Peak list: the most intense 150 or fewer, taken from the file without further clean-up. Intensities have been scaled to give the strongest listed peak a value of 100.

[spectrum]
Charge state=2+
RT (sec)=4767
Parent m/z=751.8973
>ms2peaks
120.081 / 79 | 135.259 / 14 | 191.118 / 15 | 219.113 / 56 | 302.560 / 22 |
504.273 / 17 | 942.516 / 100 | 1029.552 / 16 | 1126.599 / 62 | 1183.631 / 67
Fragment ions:
immonium F	120.081
a2	191.118
b2	219.113
y4	504.273
y8	942.516
y9	1029.552
y10	1126.599
y11	1183.631
Peptide call: FATGPSPELVELSR (probable, 90%)
Modifications: none
Intensity explained: 92%
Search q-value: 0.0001
Stretches of unproven order: F1-A2, P7-V10, E11-R14

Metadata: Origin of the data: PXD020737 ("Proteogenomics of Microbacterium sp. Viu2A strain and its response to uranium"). Sample organism: Microbacterium sp. Proteins separated briefly by SDS-PAGE, excised as polyacrylamide bands, trypsin-digested; peptides analysed by nanoLC-MS/MS on a Q Exactive HF with a 180-min gradient. Sample details: strain: Viu2A. The digest was prepared with trypsin. Instrument used: Q Exactive HF.